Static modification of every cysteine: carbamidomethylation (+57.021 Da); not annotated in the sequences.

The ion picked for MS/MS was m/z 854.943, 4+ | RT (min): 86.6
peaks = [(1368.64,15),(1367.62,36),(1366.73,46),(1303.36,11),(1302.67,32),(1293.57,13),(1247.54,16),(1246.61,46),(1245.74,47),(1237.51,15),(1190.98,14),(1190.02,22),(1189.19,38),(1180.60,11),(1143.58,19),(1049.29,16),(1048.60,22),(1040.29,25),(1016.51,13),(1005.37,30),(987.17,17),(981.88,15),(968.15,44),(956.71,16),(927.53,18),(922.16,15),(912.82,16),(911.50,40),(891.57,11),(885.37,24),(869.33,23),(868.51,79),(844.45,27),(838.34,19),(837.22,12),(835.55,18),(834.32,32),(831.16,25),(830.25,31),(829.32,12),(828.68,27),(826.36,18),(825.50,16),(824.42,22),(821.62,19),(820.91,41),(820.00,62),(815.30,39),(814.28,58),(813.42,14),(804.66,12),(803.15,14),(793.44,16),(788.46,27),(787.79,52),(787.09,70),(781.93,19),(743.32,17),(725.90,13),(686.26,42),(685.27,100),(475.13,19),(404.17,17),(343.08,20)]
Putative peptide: unknown

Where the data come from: The digesting enzyme was trypsin. Frag. method: CID. Fragment m/z values are accurate only to about 0.5.